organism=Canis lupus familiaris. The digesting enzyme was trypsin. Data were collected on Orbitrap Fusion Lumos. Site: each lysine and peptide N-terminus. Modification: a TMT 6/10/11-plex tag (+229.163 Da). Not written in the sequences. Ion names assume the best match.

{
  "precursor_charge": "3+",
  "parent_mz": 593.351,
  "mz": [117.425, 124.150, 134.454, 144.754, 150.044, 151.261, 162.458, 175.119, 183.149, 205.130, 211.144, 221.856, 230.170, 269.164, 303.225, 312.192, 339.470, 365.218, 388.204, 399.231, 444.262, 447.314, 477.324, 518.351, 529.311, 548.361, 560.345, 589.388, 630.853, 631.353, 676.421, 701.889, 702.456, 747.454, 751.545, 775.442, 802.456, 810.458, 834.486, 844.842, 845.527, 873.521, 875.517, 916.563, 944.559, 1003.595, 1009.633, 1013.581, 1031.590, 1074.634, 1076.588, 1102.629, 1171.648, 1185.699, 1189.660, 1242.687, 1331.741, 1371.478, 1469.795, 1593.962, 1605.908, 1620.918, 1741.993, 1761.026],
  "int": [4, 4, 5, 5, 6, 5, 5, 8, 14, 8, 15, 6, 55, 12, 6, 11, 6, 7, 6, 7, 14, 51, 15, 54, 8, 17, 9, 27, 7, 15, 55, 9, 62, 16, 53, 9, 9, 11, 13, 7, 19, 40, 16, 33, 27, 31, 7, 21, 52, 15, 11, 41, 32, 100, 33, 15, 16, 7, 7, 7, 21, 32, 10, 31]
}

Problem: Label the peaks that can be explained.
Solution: y2 +AK = 447.314 | y3 +A = 518.351 | y4 +A = 589.388 | y5 +S = 676.421 | y6 +A = 747.454 | y7 +S = 834.486 | y10 +GNA = 1076.588 | b2 +KD = 702.456 | b4 +GN = 873.521 | b5 +A = 944.559 | b6 +S = 1031.590 | b7 +A = 1102.629 | b8 +S = 1189.660 | b9++ +A = 630.853 | b10 +A = 1331.741 | b11++ +A = 701.889 | y8-H2O++ = 444.262 | b6-H2O = 1013.581 | b8-H2O = 1171.648 | b9-H2O = 1242.687 | a4 = 845.527 | a5 = 916.563 | a6 = 1003.595 | a7 = 1074.634 | cleaved tag = 230.170

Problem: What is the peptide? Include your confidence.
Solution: KDGNASASAAAK
How sure: 99%
Alternative assignments: nothing close

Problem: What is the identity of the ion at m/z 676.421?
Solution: The peak at m/z 676.421 is y5: the last 5 residues (SAAAK), charge 1+.

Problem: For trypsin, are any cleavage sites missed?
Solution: Number missed: 1, directly after K1.